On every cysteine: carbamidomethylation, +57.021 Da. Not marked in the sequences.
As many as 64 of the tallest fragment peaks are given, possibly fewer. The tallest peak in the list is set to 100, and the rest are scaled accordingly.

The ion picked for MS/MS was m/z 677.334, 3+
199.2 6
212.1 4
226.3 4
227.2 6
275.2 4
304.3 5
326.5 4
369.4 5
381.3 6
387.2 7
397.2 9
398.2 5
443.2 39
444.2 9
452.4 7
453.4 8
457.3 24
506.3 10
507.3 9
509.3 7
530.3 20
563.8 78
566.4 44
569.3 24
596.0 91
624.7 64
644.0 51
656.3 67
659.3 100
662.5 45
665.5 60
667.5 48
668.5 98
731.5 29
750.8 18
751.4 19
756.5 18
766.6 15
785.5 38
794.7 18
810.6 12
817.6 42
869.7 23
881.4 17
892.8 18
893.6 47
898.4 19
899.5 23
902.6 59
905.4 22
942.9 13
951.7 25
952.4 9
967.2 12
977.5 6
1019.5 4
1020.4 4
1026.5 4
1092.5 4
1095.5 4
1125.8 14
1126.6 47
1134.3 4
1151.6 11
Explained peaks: 563.8 [b(11)(2+)], 656.3 [b(7)], 902.6 [y(17)(2+)], 566.4 [y(10)(2+)], 817.6 [y(15)(2+)], 443.2 [y(4)], 785.5 [b(8) or b(15)-18(2+)], 731.5 [y(13)(2+)], 569.3 [b(6)], 899.5 [b(9)], 905.4 [y(8)], 530.3 [y(5)], 750.8 [b(14)(2+)], 794.7 [b(15)(2+)], 881.4 [b(9)-18], 942.9 [b(18)(2+)], 444.2 [y(4)+i], 397.2 [b(4)], 453.4 [y(8)(2+)], 227.2 [b(2)], 199.2 [a(2)], 369.4 [a(4)], 275.2 [y(2)]
Call: LIAVTASENPECQSSPAQK [firm]
Monoisotopic mass: 2028.9786 Da; Share of listed intensity explained: 38%; Cleavages seen: 10 of 18; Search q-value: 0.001; Observed mass: 2028.980 Da; Stretches of unproven order: A3-V4, T5-A6, E8-N9, P10-E11, C12-S14, P16-A17

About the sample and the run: Origin (species): Arabidopsis thaliana. The protease used was trypsin. The instrument in this experiment was LTQ Orbitrap Velos. Fragment m/z values are accurate only to about 0.5.